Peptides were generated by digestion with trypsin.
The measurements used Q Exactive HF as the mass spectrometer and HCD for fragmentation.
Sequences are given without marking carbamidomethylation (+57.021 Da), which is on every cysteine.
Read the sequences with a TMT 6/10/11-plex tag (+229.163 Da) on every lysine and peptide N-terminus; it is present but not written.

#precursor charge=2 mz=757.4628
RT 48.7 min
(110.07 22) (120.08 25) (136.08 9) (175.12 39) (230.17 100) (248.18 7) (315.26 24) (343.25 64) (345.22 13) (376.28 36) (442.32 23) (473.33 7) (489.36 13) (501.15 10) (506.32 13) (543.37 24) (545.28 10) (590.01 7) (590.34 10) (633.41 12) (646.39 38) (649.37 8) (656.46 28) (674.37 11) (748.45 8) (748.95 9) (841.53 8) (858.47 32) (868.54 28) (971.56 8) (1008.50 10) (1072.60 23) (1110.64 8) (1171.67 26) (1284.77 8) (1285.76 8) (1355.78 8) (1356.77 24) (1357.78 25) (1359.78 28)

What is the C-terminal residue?
R = arginine.

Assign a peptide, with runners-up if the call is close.
LVTLPDITSVAR
Probability correct: 99%

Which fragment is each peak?
230.17 -> whole tag; 343.25 -> b1; 175.12 -> y1; 646.39 -> y6; 858.47 -> y8; 868.54 -> b6; 656.46 -> b4; 1171.67 -> y11; 315.26 -> a1; 543.37 -> b3; 1072.60 -> y10; 442.32 -> b2; 345.22 -> y3; 748.95 -> precursor-NH3 2+; 971.56 -> y9; 748.45 -> precursor-H2O 2+

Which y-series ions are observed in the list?
y1, y3, y6, y8, y9, y10 and y11.

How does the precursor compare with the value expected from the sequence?
Calc. m/z 757.4612, error +2.1 ppm.

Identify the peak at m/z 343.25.
The ion observed at m/z 343.25 is b1. It represents the first residue (L), charge 1+.

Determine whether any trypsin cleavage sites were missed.
Count: 0.